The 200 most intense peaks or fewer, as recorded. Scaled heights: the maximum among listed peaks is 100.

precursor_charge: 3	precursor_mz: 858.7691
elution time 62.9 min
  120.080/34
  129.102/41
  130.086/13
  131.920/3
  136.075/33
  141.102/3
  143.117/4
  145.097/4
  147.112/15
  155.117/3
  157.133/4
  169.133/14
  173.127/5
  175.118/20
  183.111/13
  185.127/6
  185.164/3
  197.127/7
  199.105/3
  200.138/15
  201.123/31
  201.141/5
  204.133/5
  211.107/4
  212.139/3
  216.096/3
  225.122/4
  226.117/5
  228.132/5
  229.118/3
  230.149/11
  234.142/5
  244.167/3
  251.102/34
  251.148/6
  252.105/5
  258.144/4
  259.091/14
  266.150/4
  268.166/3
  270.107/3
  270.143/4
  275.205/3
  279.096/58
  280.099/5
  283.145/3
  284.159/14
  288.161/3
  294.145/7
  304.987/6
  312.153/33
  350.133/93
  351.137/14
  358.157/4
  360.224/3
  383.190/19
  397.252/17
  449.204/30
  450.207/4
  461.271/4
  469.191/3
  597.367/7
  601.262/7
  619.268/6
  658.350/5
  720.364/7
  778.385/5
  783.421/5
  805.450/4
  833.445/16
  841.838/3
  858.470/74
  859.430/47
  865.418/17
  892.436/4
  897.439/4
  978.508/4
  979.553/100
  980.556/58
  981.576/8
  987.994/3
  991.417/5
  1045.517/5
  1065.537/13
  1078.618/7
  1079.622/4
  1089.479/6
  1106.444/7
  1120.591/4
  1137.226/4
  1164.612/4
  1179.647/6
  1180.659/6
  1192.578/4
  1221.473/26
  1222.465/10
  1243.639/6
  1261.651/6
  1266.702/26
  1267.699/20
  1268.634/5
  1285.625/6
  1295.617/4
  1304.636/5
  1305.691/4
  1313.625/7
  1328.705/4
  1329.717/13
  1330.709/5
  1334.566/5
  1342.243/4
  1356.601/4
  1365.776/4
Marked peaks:
120.080 imm(F)
129.102 y1-H2O
130.086 y1-NH3
147.112 y1
201.123 a2
211.107 b2-H2O
229.118 b2
234.142 y2
358.157 b3
461.271 y4
469.191 b4-H2O
778.385 y7
865.418 y8
978.508 y9
987.994 y19++
1065.537 y10
1164.612 y11
1243.639 y12-H2O
1261.651 y12
1295.617 b12-H2O
1313.625 b12
Best hit: EVEELQGRPGAFPVSISSETNLSK
Conf.: 90%
Modified residues: none
From protein: E3 ubiquitin-protein ligase (Ubr3, B3DFI9)
Position in protein: 455-478
Observed mass: 2573.285 Da
Order not shown by the fragments: E1-V2, E4-L5, Q6-F12, S18-T20, N21-L22
Probable second peptide in the scan: DYAVSTVPVADSLHLK/2 at m/z 857.95, with b2 279.096, b3 350.133, y3 397.252, y5 597.367, y9 979.553, y10 1078.618, y12 1266.702

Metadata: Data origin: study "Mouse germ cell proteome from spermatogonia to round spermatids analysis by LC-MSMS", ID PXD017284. Source species: Mus musculus. Conditions of this sample: material: male germ cells; fraction: fraction 2. Digestion was done with trypsin. Note that the data were acquired on Q Exactive HF with HCD fragmentation.